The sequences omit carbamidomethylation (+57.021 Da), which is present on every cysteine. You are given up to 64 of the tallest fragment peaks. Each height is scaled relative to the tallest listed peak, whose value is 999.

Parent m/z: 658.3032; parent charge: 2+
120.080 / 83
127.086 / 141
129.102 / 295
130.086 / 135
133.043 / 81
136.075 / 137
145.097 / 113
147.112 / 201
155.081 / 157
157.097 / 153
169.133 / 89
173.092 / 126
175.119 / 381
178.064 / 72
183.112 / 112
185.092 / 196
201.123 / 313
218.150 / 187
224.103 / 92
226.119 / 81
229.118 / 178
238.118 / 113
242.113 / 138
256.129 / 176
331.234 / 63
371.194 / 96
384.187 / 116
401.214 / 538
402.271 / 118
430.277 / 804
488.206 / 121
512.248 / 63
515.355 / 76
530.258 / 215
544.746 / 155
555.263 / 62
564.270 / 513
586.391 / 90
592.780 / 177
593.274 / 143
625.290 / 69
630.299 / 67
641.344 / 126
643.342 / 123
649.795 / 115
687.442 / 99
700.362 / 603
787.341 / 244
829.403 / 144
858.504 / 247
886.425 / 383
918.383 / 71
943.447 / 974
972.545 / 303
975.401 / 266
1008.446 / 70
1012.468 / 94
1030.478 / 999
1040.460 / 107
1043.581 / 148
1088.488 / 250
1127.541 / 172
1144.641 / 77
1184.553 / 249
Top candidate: MGPSGGEGLEPER, 99%
Chemical formula: C53H86N16O21S; Bonds covered: 11 of 12; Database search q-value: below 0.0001; From protein: LIM and SH3 domain protein 1 (LASP1, A0A6J2FP27); Protein positions: 131-143; Protein's organism: Zalophus californianus; Neutral mass: 1314.592 Da
Annotated peaks:
y1 175.119
y3 401.214
y4 530.258
y5 643.342
y6 700.362
y7 829.403
y8 886.425
y9 943.447
y10 1030.478
y11 1127.541
y11++ 564.270
y12 1184.553
y12++ 592.780
y3-NH3 384.187
y4-H2O 512.248
y10-H2O 1012.468
y11-H2O++ 555.263
int(GP-CO) 127.086
int(GP) 155.081
int(PS-CO) 157.097
int(PS) 185.092
int(GPS-H2O) 224.103
int(GPS) 242.113
Probable co-eluting peptide: EVLGMGHDEMAK (2+, m/z 658.80): y1 147.112, y2 218.150, b2 229.118, y7 787.341, y8 918.383, y9 975.401, y10 1088.488

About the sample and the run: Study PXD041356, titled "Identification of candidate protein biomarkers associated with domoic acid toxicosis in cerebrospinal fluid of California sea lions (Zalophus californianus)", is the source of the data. Species: Zalophus californianus. Conditions of this sample: material: cerebrospinal fluid; setting: stranded animals in rehabilitation, collected post-mortem. The digesting enzyme was trypsin. The data come from Orbitrap Fusion Lumos.